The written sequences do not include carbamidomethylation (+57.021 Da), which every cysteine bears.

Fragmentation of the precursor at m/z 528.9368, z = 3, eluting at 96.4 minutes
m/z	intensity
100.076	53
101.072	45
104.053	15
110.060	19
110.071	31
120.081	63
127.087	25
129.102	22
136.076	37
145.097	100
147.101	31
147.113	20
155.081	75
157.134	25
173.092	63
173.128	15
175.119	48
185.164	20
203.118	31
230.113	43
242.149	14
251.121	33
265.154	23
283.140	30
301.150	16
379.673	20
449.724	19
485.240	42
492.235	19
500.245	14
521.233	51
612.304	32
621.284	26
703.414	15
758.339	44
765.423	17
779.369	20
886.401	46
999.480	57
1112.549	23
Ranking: {"ATATQILQHEWMR": "99%"}
Mods: none
Elemental formula: C69H109N21O20S
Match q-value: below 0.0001
Observed mass: 1583.789 Da
Stretches of unproven order: A1-T2, A3-Q5, W11-M12
Annotated peaks: imm. Q 101.072 | imm. M 104.053 | imm. H 110.071 | a2 145.097 | b2-18 155.081 | b2 173.092 | y1 175.119 | int TQ 230.113 | int QI 242.149 | int ATQ-18 283.140 | int ATQ 301.150 | y5^2 379.673 | y3 492.235 | y7^2 500.245 | y9-17^2 612.304 | y4 621.284 | y5 758.339 | y6 886.401 | y7 999.480 | y8 1112.549

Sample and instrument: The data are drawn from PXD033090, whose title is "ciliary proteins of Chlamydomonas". The sample derives from Chlamydomonas reinhardtii. The sample was digested using trypsin. Peptides were fragmented with HCD and the spectra were recorded on Q Exactive HF.